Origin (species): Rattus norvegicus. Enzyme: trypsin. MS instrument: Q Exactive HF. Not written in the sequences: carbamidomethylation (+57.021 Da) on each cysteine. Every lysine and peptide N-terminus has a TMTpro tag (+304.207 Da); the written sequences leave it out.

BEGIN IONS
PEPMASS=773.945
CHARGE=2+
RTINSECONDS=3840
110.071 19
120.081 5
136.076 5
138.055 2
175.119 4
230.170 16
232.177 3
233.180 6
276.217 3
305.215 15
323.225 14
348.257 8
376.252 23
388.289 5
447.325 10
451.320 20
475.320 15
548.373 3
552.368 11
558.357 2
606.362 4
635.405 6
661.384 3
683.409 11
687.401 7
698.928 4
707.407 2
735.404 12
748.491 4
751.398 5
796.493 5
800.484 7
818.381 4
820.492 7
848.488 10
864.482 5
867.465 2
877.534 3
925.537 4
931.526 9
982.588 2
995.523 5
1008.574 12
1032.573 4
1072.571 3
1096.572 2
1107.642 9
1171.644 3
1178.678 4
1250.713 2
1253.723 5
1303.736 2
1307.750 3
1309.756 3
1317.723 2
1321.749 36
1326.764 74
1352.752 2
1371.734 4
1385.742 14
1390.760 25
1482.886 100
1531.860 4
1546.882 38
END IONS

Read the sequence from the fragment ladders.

Precursor neutral mass is 1545.875 Da (m/z 773.945, charge state 2+).

The y ions, taken from the C-terminus, build up from water plus a proton (19.018):
y1 451.320: +432.302 = K(+304.21)
y2 552.368: +101.048 = T
y3 683.409: +131.041 = M
y4 796.493: +113.084 = L/I
y5 925.537: +129.044 = E
y6 1072.571: +147.034 = M(+15.99)
y7 1171.644: +99.073 = V
From the last y ion up to MH+: 375.24 = A with the terminal +304.21

Series: b; read from: N-terminus; start: a proton (1.007):
b1 376.252: +375.245 = A with the terminal +304.21
b2 475.320: +99.068 = V
b4 751.398: +276.078 = maybe E + M(+15.99); order not shown
b5 864.482: +113.084 = L/I
b6 995.523: +131.041 = M
b7 1096.572: +101.049 = T
From the final b ion to the whole peptide (MH+ minus water): 432.30 = K(+304.21)

Calculated mass 1545.876 Da; matched peptide AVM[Oxidation]EIMTK. The ladders do not distinguish L from I.

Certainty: confident
Annotated peaks: 1546.882 -> precursor, 376.252 -> b1, 451.320 -> y1, 305.215 -> intact tag, 475.320 -> b2, 1008.574 -> y6-64, 552.368 -> y2, 683.409 -> y3, 447.325 -> a2, 931.526 -> b6-64, 1107.642 -> y7-64, 348.257 -> a1, 687.401 -> b4-64, 800.484 -> b5-64, 796.493 -> y4, 864.482 -> b5, 751.398 -> b4, 995.523 -> b6, 1032.573 -> b7-64, 925.537 -> y5, 1072.571 -> y6, 1171.644 -> y7, 1096.572 -> b7, 558.357 -> b3-64